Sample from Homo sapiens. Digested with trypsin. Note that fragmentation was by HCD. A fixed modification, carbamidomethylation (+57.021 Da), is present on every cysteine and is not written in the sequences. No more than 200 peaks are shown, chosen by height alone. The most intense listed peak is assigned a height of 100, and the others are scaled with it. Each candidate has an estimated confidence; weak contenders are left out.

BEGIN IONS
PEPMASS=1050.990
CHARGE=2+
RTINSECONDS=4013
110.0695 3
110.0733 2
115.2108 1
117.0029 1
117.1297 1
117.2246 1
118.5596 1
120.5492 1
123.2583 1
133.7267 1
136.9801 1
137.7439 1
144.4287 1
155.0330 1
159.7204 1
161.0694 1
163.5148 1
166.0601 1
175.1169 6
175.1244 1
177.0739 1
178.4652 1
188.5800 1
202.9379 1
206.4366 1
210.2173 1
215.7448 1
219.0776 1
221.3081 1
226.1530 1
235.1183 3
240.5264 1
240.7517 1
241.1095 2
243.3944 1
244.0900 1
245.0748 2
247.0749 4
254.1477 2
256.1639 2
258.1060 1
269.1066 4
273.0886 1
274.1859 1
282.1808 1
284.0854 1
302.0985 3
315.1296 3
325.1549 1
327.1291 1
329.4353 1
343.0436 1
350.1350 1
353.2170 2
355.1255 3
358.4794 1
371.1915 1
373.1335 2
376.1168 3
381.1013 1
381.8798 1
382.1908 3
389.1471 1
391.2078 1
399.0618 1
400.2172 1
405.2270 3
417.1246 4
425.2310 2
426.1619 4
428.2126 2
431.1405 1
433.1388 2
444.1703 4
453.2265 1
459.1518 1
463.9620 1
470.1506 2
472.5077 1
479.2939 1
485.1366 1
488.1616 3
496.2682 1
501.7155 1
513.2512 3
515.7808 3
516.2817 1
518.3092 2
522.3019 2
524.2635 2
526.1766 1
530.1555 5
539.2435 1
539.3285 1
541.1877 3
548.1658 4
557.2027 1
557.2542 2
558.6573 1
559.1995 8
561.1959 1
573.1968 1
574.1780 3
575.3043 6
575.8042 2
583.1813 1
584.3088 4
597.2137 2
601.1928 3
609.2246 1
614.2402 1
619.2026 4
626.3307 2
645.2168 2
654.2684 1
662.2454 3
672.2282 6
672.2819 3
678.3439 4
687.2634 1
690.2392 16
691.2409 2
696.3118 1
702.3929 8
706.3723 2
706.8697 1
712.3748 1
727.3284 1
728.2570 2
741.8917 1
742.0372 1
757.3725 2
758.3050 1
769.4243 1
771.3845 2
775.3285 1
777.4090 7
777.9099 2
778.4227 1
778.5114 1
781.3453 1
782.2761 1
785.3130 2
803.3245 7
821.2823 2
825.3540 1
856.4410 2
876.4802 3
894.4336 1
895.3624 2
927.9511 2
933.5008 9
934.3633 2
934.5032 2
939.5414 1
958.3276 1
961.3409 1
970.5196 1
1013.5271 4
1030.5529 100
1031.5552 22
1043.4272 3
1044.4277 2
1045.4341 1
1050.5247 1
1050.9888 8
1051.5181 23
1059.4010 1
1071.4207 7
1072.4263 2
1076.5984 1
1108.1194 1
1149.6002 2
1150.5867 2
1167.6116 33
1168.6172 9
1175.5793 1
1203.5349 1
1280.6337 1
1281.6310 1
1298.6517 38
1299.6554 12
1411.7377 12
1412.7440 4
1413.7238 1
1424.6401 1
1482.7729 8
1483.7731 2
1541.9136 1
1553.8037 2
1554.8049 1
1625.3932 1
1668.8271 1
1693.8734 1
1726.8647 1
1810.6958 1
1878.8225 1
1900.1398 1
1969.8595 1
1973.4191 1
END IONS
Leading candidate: MDEGDAAIMHPGVVCIMVR (confidence 99%)
Molecular formula: C87H145N25O27S4
Protein's organism: Homo sapiens
Neutral mass: 2099.965 Da
Order not shown by the fragments: M1-D2
Assigned peaks: 1030.55 (y9), 1298.65 (y11), 1167.61 (y10), 1031.56 (y9 M+1), 690.24 (b7), 1299.66 (y11 M+1), 1411.74 (y12), 1168.62 (y10 M+1), 933.50 (y8), 1050.99 (p 2+), 1482.77 (y13), 777.41 (y6), 803.32 (b8), 1071.42 (b10), 175.12 (y1), 672.23 (b7-H2O), 530.16 (b5-H2O), 584.31 (y10 2+), 247.07 (b2), 1412.74 (y12 M+1), 548.17 (b5), 619.20 (b6), 417.12 (internal-DEGD), 678.34 (y5), 269.11 (internal-MH), 1013.53 (y9-NH3), 110.07 (imm H), 1043.43 (a10), 662.25 (a7), 302.10 (internal-DEG), 376.12 (b3), 315.13 (internal-GDAA), 235.12 (internal-HP), 601.19 (b6-H2O), 515.78 (y9 2+), 405.23 (y3), 382.19 (internal-IMH), 876.48 (y7), 513.25 (internal-PGVVC), 433.14 (b4), 1483.77 (y13 M+1), 785.31 (b8-H2O), 241.11 (internal-MH-CO), 934.36 (b9), 1553.80 (y14), 927.95 (y17 2+), 245.07 (internal-DE), 934.50 (y8 M+1), 518.31 (y4), 626.33 (internal-PGVVCI), 1072.43 (b10 M+1), 353.22 (internal-PGVV), 1150.59 (y10-NH3), 254.15 (internal-PGV), 706.37 (y12 2+), 691.24 (b7 M+1), 1044.43 (a10 M+1), 373.13 (internal-EGDA), 256.16 (internal-AAI), 284.09 (internal-DEG-H2O), 1281.63 (y11-NH3), 219.08 (a2), 741.89 (y13 2+), 258.11 (internal-DAA), 1668.83 (y15), 775.33 (a8), 274.19 (y2), 516.28 (y9 2+ M+1), 1554.80 (y14 M+1), 706.87 (y12 2+ M+1), 1045.43 (a10 M+2), 371.19 (internal-DAAI), 391.21 (internal-HPGV), 453.23 (internal-AIMH)